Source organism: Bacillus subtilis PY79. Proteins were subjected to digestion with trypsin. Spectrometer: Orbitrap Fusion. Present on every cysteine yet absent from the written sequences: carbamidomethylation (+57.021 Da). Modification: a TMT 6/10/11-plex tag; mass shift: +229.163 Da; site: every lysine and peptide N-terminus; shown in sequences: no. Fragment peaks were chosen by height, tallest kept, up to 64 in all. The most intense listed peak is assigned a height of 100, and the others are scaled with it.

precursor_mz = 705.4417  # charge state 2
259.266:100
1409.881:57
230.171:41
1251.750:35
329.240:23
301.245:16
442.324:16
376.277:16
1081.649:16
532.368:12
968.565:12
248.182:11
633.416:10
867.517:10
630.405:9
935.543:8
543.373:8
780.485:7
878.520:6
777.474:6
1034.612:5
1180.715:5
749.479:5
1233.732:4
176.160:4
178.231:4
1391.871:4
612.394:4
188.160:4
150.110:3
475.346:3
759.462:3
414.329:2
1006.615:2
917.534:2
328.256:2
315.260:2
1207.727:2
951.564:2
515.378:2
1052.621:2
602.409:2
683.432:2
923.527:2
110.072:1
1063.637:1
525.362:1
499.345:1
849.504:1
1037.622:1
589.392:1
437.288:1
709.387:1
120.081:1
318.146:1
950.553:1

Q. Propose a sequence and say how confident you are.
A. VLTSFTGVK
Est. probability: 0.99

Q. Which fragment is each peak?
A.
376.28  y_1
475.35  y_2
532.37  y_3
633.42  y_4
780.49  y_5
867.52  y_6
968.57  y_7
1081.65  y_8
329.24  b_1
442.32  b_2
543.37  b_3
630.41  b_4
777.47  b_5
878.52  b_6
935.54  b_7
1034.61  b_8
849.50  y_6-H2O
950.55  y_7-H2O
1063.64  y_8-H2O
525.36  b_3-H2O
612.39  b_4-H2O
759.46  b_5-H2O
917.53  b_7-H2O
301.25  a_1
414.33  a_2
515.38  a_3
602.41  a_4
749.48  a_5
1006.62  a_8
1409.88  precursor
120.08  immonium F
230.17  intact tag